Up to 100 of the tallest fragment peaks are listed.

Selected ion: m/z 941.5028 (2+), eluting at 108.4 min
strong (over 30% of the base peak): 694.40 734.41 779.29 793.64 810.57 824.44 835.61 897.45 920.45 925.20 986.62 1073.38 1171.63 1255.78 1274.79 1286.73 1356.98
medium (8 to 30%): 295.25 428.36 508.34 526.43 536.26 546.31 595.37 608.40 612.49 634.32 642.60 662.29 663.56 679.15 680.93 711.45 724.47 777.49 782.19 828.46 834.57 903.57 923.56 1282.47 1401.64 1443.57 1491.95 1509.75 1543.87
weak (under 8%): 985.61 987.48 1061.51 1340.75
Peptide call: ILIVSGQVSFDDFSGGLK (0.90)
Elemental formula: C86H136N20O27; Calculated monoisotopic mass: 1880.9884 Da; Error: +1.4 ppm; Explained intensity: 32%; Bonds covered: 7 of 17; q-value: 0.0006; Observed mass: 1880.991 Da
Identified fragments:
810.57	b8
1274.79	b12
1356.98	y13
1171.63	y11
694.40	b7-17
793.64	b8-17
897.45	b9
1443.57	y14
508.34	b5-18
679.15	y13^2+
711.45	b7
608.40	y6
526.43	b5
828.46	y16^2+
985.61	y9

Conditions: For digestion, trypsin was used. Frag. method: CID. Fragment tolerance: 0.5 m/z.